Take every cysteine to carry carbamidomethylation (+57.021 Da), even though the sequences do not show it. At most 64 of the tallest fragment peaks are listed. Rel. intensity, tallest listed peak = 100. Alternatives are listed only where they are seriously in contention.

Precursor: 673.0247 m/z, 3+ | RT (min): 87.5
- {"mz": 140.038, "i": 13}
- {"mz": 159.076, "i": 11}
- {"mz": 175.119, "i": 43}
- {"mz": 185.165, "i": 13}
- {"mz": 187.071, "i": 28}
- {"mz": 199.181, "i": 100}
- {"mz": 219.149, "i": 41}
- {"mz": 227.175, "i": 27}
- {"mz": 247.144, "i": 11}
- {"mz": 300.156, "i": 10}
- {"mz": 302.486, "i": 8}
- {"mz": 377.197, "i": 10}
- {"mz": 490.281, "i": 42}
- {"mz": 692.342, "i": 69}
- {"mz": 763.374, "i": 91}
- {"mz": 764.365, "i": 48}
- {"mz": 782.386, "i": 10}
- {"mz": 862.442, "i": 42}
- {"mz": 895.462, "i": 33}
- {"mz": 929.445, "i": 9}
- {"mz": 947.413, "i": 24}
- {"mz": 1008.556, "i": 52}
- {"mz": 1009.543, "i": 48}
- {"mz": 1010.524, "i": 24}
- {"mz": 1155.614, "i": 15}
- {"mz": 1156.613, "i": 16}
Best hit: LLDGGRPDAIFVASDLMAR (99%)
Mass error: +3.0 ppm
Cleavages seen: 8 of 18
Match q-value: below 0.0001
Peak identities: int. AS at 159.076, y1 at 175.119, int. DA at 187.071, a2 at 199.181, int. FV-CO at 219.149, b2 at 227.175, int. FV at 247.144, int. DAI at 300.156, y3 at 377.197, y4 at 490.281, y6 at 692.342, y7 at 763.374, y8 at 862.442, b9 at 895.462, b11 at 1155.614, b11 isotope at 1156.613

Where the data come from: Biological source: Microbacterium sp. The sample: strain: HG3. The proteins had been digested by trypsin. The instrument was Q Exactive HF.